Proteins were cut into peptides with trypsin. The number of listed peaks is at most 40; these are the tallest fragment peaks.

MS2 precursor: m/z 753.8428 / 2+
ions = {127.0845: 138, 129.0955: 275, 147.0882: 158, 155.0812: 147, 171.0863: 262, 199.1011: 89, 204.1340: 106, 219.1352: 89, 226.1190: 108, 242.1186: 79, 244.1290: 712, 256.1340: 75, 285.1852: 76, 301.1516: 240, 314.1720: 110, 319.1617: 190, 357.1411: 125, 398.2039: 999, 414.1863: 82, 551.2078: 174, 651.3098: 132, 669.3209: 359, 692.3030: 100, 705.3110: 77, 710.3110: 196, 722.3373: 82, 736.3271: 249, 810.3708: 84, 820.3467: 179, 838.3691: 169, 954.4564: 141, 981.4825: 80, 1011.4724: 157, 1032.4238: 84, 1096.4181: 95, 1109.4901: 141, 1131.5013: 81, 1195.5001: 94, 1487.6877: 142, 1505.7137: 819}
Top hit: TPIVEM[Oxidation]DGDEQTR
Match probability: 0.90
Modifications: oxidation on M6
Molecular formula: C60H99N17O26S
Backbone bonds with an ion: 4 of 12
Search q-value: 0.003
Measured neutral mass: 1505.671 Da
Residues whose order the peaks leave open: T1-I3, E5-M6, G8-R13
Peak labels:
669.3209	b6-H2O
705.3110	y6
820.3467	y7
1032.4238	y9-CH4SO
1096.4181	y9
1195.5001	y10